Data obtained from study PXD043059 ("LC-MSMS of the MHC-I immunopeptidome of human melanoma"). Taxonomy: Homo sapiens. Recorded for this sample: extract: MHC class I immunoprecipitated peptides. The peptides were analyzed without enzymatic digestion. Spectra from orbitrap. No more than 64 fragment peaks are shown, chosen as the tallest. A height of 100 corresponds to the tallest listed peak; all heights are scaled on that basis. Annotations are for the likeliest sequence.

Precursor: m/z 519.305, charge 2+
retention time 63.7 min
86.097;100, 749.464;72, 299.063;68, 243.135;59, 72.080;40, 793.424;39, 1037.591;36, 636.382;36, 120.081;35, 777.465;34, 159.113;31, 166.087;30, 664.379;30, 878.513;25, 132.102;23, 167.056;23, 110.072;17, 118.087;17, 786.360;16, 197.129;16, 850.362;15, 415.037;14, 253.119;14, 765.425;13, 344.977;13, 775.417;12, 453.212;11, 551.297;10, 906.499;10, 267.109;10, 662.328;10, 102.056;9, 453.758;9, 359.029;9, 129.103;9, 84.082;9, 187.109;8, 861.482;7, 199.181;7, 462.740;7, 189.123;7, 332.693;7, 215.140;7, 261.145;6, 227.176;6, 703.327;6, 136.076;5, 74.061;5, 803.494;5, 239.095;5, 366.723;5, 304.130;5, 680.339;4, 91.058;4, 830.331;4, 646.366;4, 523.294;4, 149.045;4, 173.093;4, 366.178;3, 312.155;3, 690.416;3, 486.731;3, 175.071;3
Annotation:
132.10  y1
261.15  y2
267.11  b2
551.30  b5
664.38  b6
332.69  b6²⁺
777.47  b7
906.50  b8
453.76  b8²⁺
243.14  y2-H2O
646.37  b6-H2O
636.38  a6
749.46  a7
878.51  a8
72.08  Imm-V
84.08  Imm-K-NH3
86.10  Imm-L/I
102.06  Imm-E
110.07  Imm-H
Rank 1: HEKGVLLEI
Assignment confidence: 0.99
Intensity explained: 48%; Source protein: Ras GTPase-activating-like protein IQGAP1 (IQGAP1, P46940); Location: 1569-1577; Precursor neutral mass: 1036.595 Da; Stretches of unproven order: H1-E2, K3-V5